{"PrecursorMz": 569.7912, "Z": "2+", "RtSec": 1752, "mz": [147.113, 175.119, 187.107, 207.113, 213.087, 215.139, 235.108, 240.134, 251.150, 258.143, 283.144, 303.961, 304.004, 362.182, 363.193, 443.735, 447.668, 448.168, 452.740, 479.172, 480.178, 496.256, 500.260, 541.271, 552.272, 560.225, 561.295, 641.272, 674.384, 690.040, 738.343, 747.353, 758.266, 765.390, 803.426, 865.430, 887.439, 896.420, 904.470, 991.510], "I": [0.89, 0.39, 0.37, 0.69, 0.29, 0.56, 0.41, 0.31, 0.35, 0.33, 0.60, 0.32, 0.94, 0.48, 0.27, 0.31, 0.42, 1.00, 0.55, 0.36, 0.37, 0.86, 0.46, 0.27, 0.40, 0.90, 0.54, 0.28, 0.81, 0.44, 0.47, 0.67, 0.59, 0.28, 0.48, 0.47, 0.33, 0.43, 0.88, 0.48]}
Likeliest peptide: FSTELEREK
Certainty: almost certain, 99%
Formula: C49H79N13O18
Calculated monoisotopic mass: 1137.5666 Da
Matched intensity: 37%
Protein: Switch-associated protein 70 (SWAP70, P0C1G6)
Residues: 387-395
Precursor neutral mass: 1137.568 Da
Residues the ladder does not order: E6-E8
Ion assignments: y1 147.11; y7 904.47; y8²⁺ 496.26; y5 674.38; a2 207.11; y7²⁺ 452.74; y4 561.30; y8 991.51; y6 803.43; b2 235.11; y2-H2O 258.14; y7-NH3 887.44; y7-H2O²⁺ 443.74

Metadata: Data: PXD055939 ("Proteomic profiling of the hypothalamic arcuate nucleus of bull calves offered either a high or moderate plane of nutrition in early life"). Sample origin: Bos taurus. Sample conditions: material: hypothalamic arcuate nucleus. Peptides were produced with trypsin as the protease. The instrument in this experiment was Q Exactive HF; ions were fragmented by HCD.